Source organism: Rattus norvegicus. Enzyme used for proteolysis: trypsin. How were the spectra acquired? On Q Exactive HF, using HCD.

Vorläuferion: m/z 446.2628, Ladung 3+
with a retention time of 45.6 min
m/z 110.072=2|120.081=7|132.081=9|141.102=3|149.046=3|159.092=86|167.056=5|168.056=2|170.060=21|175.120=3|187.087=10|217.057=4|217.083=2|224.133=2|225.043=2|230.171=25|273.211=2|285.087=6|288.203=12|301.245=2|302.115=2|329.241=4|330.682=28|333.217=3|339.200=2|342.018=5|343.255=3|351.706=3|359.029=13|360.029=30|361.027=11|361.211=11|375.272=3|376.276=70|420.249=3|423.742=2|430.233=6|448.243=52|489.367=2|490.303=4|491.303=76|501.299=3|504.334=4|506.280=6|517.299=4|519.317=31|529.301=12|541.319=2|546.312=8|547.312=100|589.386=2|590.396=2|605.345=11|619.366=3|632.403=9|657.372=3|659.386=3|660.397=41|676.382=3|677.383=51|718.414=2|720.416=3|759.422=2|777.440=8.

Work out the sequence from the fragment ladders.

Taking the precursor at m/z 446.2628 with its charge of 3+, we get a neutral mass of 1335.767 Da.

y ladder as read from the C-terminus, with water plus a proton (19.018) as the base:
y1 376.276: +357.258 = K(+229.16)
y2 491.303: +115.027 = D
y3 677.383: +186.080 = W
What remains between the final y ion and the whole peptide (MH+)? 659.39 = residues not identified by this step

We read the b series from the N-terminus, starting from a proton (1.007):
b1 361.211: +360.204 = M with the terminal +229.16
b2 448.243: +87.032 = S
b3 547.312: +99.069 = V
b4 660.397: +113.085 = L/I
Remaining mass between the last b ion and MH+ - H2O: 658.37 = residues not identified by this step

Calculated mass 1335.763 Da; matched peptide (+229.16)-MSVIWDK(+229.16). The masses do not tell L from I, so that choice is not read from the ladders.

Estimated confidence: 0.99
Annotation: 547.312: b3, 159.092: imm. W, 491.303: y2, 376.276: y1, 448.243: b2, 677.383: y3, 660.397: b4, 519.317: a3, 330.682: y3-NH3^2, 230.171: cleaved tag, 529.301: b3-H2O, 361.211: b1, 632.403: a4, 430.233: b2-H2O, 420.249: a2, 333.217: a1, 302.115: internal WD